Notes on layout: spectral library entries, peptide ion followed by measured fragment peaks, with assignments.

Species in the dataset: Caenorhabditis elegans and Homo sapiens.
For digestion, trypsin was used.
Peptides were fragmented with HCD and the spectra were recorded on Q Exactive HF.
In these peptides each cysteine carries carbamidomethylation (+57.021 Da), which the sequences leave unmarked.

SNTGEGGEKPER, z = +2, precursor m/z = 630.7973
101.071	23	?
102.056	30	E immonium
110.072	39	?
115.051	15	internal-GG
129.102	67	?
130.086	24	?
145.097	19	?
147.113	55	?
157.061	26	?
159.077	23	internal-TG
173.092	20	?
173.129	15	?
175.119	92	y1
185.055	20	b2-NH3
187.072	16	internal-GE
201.123	41	?
202.082	100	b2
214.119	23	?
218.150	16	?
257.124	16	?
260.197	16	?
303.129	20	b3
319.161	20	?
372.187	35	internal-GGEK
386.701	27	y7 2+
401.214	87	y3
479.733	36	y9 2+
521.253	26	y10-H2O 2+
529.310	33	y4
530.256	62	y10 2+
612.315	21	?
613.269	25	?
614.334	15	?
621.790	25	p-H2O 2+
622.287	27	p-NH3 2+
715.377	20	y6
772.396	100	y7
901.440	31	y8
958.463	71	y9
1059.511	41	y10
Reliability: 0.99

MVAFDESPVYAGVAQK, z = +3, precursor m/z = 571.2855
120.081	73	F immonium
129.102	50	y1-H2O
130.086	23	y1-NH3
136.076	100	Y immonium
143.082	36	?
147.113	41	y1
158.101	17	?
169.134	32	internal-PV-CO
175.119	30	?
177.102	14	?
187.108	12	?
187.144	12	?
191.118	14	?
197.128	20	internal-PV
200.103	21	internal-AQ
200.139	13	?
201.123	16	?
203.121	66	a2
204.135	22	?
207.113	16	internal-YA-CO
212.103	16	?
228.134	33	internal-AGV
231.116	26	b2
235.108	12	internal-YA
245.077	13	internal-DE
258.145	25	y2-NH3
302.154	16	b3
315.166	17	?
332.194	14	?
346.210	34	y3
384.658	12	?
420.159	18	?
446.693	20	?
455.697	49	?
501.226	25	?
502.299	42	y5
533.744	24	?
573.338	31	y6
736.399	45	y7
932.520	14	y9
Reliability: 0.99

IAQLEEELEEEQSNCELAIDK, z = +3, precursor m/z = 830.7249
185.129	34	b2
201.123	19	?
215.139	23	internal-LE-CO
240.098	17	?
241.082	45	internal-EE-H2O
243.134	42	internal-LE
259.092	52	internal-EE
262.140	100	y2
270.145	46	?
288.157	19	?
313.187	63	b3
354.166	19	internal-LEE-H2O
357.176	20	?
370.124	20	internal-EEE-H2O
372.177	25	internal-LEE
375.229	40	y3
388.134	16	internal-EEE
411.226	19	?
426.198	19	?
426.269	17	b4
442.225	17	?
446.263	66	y4
483.208	20	?
501.218	21	internal-LEEE
517.336	15	?
555.319	16	b5
559.348	30	y5
684.364	17	b6
688.390	18	y6
813.399	43	b7
848.421	25	y7
926.484	19	b8
927.554	80	?
962.462	26	y8
998.588	30	?
1049.494	60	y9
1055.517	16	b9
1099.637	59	?
1160.531	15	y10-NH3
1177.551	16	y10
Reliability: 0.99

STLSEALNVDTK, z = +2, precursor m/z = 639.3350
101.071	22	?
102.055	30	E immonium
110.072	29	?
116.071	25	?
120.081	81	?
127.039	100	?
129.103	50	y1-H2O
130.087	29	y1-NH3
136.076	48	?
143.082	24	?
143.118	20	?
145.050	68	?
147.113	49	y1
161.092	28	a2
169.061	23	?
171.076	28	b2-H2O
171.113	30	?
175.120	35	?
183.113	16	?
186.087	56	?
189.087	40	b2
197.128	17	?
200.139	18	?
201.123	31	?
213.087	16	?
215.139	20	?
228.134	18	?
242.150	23	?
248.162	29	y2
284.161	32	b3-H2O
288.118	17	internal-SEA
299.172	16	internal-ALN
316.046	34	?
363.189	22	y3
376.047	50	?
462.259	15	y4
576.300	17	y5
602.275	24	?
760.421	27	y7
976.495	35	y9
Reliability: 0.99

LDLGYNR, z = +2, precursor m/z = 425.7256
70.066	10	?
72.082	18	?
74.061	3	?
84.045	4	?
84.081	7	?
86.097	100	L/I immonium
87.056	2	N immonium
88.040	4	D immonium
102.055	7	?
110.072	6	?
112.087	3	R-NH3 immonium
120.081	8	?
129.102	8	?
130.087	5	?
136.076	12	Y immonium
147.113	7	?
157.134	3	?
158.093	4	y1-NH3
173.129	6	?
175.119	21	y1
183.114	11	?
187.108	2	?
191.049	5	?
197.128	3	?
200.139	5	?
201.124	18	a2
213.088	2	?
215.140	3	?
221.103	3	?
228.135	2	?
229.118	12	b2
255.109	2	?
272.137	4	y2-NH3
288.204	15	?
289.162	2	y2
452.223	4	y3
509.248	22	y4
622.333	21	y5
623.347	5	?
737.359	13	y6
Reliability: 0.99